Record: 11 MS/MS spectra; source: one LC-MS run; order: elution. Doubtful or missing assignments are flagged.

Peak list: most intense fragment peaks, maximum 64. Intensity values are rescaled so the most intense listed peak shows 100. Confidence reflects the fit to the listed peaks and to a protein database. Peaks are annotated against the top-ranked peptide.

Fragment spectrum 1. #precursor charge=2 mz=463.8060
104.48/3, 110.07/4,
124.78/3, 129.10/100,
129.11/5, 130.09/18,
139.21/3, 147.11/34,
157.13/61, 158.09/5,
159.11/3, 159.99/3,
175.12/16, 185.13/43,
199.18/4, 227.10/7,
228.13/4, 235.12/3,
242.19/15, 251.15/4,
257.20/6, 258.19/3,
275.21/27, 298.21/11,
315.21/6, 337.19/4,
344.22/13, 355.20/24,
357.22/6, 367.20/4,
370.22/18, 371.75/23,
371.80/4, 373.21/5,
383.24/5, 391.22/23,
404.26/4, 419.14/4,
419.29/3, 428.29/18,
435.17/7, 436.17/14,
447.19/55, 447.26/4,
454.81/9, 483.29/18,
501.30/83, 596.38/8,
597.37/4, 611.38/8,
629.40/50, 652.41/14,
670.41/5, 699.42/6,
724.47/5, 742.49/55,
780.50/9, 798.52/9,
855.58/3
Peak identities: 147.11 y1 +K, 275.21 y2 +K, 404.26 y3 +E, 501.30 y4 +P, 629.40 y5 +K, 315.21 y5^2, 742.49 y6 +I, 371.75 y6^2, 428.29 y7^2 +L, 185.13 b2 +AL, 298.21 b3 +I, 652.41 b6 +KPE, 780.50 b7 +K, 129.10 y1-18, 130.09 y1-17, 257.20 y2-18, 258.19 y2-17, 483.29 y4-18, 611.38 y5-18, 157.13 a2, 454.81 p-18^2, 227.10 int(PE), 242.19 int(IK), 337.19 int(KPE-18), 355.20 int(KPE)
Putative IDs: {"ALIKPEKK": 0.99}
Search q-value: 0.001

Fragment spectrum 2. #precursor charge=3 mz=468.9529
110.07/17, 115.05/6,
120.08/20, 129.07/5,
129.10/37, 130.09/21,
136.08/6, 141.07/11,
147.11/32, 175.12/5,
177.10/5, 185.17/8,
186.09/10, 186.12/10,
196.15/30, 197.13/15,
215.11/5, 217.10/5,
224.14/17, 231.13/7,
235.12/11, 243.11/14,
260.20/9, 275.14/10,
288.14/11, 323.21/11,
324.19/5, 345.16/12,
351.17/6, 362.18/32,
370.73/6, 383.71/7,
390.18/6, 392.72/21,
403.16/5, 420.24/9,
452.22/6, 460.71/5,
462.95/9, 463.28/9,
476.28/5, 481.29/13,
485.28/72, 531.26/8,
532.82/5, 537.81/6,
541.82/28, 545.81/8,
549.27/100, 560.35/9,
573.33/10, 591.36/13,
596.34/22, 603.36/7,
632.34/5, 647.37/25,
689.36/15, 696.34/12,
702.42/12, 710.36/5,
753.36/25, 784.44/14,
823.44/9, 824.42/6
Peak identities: none made
Putative IDs: unassigned

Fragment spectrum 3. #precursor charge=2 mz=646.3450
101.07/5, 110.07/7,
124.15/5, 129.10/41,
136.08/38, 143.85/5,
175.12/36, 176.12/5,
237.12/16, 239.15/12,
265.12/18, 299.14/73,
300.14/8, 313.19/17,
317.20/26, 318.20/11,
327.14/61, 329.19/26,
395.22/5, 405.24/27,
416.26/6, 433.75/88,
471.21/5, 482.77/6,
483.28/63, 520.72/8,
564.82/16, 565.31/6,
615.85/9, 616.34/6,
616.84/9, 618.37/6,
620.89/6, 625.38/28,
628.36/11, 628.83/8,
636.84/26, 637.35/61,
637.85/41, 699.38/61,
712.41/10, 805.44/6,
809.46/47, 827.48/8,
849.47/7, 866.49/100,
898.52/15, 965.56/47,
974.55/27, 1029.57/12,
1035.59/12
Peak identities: 175.12 y1 +R, 329.19 y3 +PG, 625.38 y6 +PAK, 313.19 y6^2, 712.41 y7 +S, 809.46 y8 +P, 405.24 y8^2, 866.49 y9 +G, 433.75 y9^2, 965.56 y10 +V, 483.28 y10^2, 564.82 y11^2 +Y, 327.14 b2 +YY, 849.47 y9-17, 299.14 a2, 136.08 imm(Y)
Putative IDs: {"YYVGPSPAKPGR": 0.99}
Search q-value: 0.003

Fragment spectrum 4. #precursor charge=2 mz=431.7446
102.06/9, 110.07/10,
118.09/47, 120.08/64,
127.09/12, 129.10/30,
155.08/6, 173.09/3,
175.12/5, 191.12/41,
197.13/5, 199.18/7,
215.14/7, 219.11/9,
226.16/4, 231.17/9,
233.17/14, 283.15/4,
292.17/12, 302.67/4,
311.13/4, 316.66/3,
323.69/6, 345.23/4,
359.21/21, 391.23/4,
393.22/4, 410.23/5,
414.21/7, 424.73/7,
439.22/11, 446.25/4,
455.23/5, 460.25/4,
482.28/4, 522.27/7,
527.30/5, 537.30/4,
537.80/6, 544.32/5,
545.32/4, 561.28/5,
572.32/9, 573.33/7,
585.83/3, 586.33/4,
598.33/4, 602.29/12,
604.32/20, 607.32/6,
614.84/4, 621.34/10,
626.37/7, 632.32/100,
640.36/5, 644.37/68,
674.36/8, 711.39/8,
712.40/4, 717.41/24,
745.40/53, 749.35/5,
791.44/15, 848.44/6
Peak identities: 118.09 y1 +V, 231.17 y2 +L, 573.33 y5 +RGE, 644.37 y6 +A, 791.44 y7 +F, 219.11 b2 +AF, 446.25 b4 +AR, 632.32 b6 +GE, 316.66 b6^2, 745.40 b7 +L, 626.37 y6-18, 191.12 a2, 604.32 a6, 717.41 a7, 414.21 int(ARGE), 102.06 imm(E), 120.08 imm(F)
Putative IDs: {"AFARGELV": 0.99}
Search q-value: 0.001

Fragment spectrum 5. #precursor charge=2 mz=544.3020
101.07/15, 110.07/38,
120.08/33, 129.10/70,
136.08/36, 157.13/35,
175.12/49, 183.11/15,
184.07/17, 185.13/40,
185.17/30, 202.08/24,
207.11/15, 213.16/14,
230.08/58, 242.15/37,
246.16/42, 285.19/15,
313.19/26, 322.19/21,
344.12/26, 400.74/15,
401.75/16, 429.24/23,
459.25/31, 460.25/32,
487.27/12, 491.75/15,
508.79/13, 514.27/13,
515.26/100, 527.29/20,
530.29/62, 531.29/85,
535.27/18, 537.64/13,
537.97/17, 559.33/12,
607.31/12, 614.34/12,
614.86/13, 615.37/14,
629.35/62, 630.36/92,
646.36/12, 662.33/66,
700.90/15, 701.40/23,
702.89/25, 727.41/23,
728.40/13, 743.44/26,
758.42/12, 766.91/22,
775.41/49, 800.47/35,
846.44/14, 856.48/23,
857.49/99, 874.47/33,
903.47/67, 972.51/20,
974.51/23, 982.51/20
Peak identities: 175.12 y1 +R, 531.29 y5, 662.33 y6 +M, 775.41 y7 +L, 846.44 y8 +A, 903.47 y9 +G, 974.51 y10 +A, 185.13 b2 +LA, 242.15 b3 +G, 313.19 b4 +A, 514.27 y5-17, 157.13 a2, 285.19 a4
Putative IDs: {"LAGALME[Methyl]VGGR": 0.80}

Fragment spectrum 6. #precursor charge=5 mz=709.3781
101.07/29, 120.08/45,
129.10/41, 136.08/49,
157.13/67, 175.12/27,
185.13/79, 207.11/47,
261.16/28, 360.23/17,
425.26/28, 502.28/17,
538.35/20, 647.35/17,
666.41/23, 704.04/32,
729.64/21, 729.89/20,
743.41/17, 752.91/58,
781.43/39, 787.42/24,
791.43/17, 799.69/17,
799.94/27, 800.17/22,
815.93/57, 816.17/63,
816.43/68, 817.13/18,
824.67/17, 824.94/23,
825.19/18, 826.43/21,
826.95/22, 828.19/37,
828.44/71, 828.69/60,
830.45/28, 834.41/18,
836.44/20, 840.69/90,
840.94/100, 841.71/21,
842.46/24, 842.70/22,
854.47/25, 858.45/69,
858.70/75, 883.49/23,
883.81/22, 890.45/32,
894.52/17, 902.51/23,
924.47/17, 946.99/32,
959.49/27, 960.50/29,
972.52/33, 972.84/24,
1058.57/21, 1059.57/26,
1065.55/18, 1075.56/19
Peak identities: 175.12 y1 +R, 425.26 y3 +LH, 538.35 y4 +L, 666.41 y5 +Q, 781.43 y6 +D, 894.52 y7 +L, 185.13 b2 +IA, 1065.55 b10, 826.43 b15^2, 959.49 b26^3, 261.16 y4-17^2, 752.91 b14-18^2, 157.13 a2, 101.07 imm(Q)
Putative IDs: {"IAVDMVHEGLISKEEAIMRVEPAQ[Deamidated]LDQLLHR picked at isotope +1": 0.55, "IAVDMVHEGLISKEEAIMRVEPAQLDQLLHR picked at isotope +2": 0.30}
Deamidation and a 13C precursor both add about 1 Da.

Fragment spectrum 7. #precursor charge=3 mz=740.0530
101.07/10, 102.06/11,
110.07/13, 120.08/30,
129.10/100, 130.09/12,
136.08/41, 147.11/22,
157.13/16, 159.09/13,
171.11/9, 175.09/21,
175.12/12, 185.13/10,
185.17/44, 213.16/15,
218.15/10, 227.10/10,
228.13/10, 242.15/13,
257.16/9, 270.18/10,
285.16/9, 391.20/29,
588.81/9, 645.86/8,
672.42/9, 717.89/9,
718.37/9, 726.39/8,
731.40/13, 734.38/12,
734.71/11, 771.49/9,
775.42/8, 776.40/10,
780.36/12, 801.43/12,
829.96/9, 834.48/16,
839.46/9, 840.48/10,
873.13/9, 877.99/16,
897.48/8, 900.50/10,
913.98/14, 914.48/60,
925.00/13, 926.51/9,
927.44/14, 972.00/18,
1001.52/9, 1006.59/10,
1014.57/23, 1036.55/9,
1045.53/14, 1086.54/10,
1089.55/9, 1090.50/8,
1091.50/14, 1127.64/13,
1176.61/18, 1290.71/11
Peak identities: 147.11 y1 +K, 218.15 y2 +A, 672.42 y6, 771.49 y7 +V, 1014.57 y9 +NE, 1127.64 y10 +I, 1290.71 y11 +Y, 645.86 y11^2, 913.98 y15^2, 391.20 b3 +KFD, 780.36 b6 +PEY, 927.44 b7 +F, 1090.50 b8 +Y, 129.10 y1-18, 130.09 y1-17, 102.06 imm(E), 120.08 imm(F), 136.08 imm(Y), 914.48 y15^2 13C, 1091.50 b8 13C
Putative IDs: {"KFDPEYFYINEVNRALAK picked at isotope +1": 0.98}
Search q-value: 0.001

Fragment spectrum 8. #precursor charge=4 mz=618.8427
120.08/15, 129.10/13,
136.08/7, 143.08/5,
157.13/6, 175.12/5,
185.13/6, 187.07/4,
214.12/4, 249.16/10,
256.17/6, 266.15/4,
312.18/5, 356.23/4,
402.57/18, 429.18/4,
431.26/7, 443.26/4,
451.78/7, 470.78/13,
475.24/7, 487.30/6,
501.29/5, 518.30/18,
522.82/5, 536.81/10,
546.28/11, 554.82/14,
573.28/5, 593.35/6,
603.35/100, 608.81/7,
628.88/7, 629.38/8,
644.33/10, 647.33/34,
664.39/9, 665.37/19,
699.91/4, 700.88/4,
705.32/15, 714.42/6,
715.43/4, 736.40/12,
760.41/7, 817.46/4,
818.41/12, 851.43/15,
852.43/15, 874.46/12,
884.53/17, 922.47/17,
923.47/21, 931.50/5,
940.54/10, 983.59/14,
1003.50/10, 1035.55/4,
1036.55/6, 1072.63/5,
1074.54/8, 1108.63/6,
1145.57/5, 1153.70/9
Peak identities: none made
Putative IDs: no peptide assigned

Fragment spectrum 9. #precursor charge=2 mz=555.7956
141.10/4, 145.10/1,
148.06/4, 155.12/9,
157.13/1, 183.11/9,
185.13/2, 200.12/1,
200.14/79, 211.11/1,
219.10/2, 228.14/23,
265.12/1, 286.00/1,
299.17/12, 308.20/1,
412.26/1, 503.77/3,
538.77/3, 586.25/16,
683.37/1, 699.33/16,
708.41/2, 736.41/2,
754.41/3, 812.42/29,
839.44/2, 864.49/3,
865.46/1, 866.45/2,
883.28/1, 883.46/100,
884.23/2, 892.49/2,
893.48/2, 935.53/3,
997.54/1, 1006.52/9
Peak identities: none made
Putative IDs: none found

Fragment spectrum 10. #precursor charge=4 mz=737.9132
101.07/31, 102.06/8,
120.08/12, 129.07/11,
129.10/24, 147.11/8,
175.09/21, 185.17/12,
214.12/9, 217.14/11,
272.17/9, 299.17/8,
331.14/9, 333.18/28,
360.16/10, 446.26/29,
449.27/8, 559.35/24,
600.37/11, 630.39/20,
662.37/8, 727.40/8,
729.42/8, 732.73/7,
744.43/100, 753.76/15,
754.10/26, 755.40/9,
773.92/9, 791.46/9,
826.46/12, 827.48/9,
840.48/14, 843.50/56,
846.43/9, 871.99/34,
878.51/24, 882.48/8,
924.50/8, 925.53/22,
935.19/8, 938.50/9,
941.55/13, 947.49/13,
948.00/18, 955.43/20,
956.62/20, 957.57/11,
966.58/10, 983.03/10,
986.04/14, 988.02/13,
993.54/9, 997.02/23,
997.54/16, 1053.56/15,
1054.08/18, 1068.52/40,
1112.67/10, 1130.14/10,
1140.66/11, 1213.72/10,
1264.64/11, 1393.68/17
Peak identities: 147.11 y1 +K, 333.18 y3 +GE, 446.26 y4 +I, 559.35 y5 +I, 630.39 y6 +A, 744.43 y7 +N, 843.50 y8 +V, 1112.67 y11 +GVL, 1213.72 y12 +T, 129.07 b2 +GA, 331.14 b3 +W[Oxidation], 955.43 b9, 1068.52 b10 +L, 1264.64 b12 +PV, 1393.68 b13 +E, 947.49 b18^2, 997.02 b19^2 +V, 1053.56 b20^2 +L, 129.10 y1-18, 727.40 y7-17, 988.02 b19-18^2, 101.07 a2, 214.12 int(VN), 299.17 int(NAI), 102.06 imm(E), 948.00 b18^2 13C
Putative IDs: {"GAW[Oxidation]LSTHGELPVEKTLTGVLVNAIIGEK": 0.75}

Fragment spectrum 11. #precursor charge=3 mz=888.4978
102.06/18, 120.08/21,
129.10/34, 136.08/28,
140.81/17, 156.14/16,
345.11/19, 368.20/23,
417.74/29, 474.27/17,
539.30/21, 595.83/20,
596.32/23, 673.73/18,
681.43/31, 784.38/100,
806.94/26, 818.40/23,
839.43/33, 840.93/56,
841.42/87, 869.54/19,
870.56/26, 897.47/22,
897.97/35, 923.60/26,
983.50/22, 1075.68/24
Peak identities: 869.54 y8, 368.20 b7^2, 417.74 b8^2 +V, 474.27 b9^2 +L, 595.83 b11^2 +EN, 784.38 b14^2 +FDD, 840.93 b15^2 +L, 897.47 b16^2 +I, 102.06 imm(E), 120.08 imm(F), 897.97 b16^2 13C
Putative IDs: {"LREAGAHVLENFDDLIPTLKQILG picked at isotope +1": 0.90}
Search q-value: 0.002

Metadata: Sample source (organism): Desulfofundulus sp. TPOSR. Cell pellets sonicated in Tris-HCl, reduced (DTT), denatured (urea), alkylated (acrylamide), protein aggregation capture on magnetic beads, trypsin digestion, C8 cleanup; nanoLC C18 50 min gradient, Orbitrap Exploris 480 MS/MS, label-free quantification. Experimental condition: strain: TPOSR (DSM 110707); genome: GCF_011393055.1; material: cells; treatment: lactate (20 mM) as electron donor; time: mid-exponential phase. The digestion used trypsin. Instrument: Orbitrap Exploris 480; fragmentation: HCD.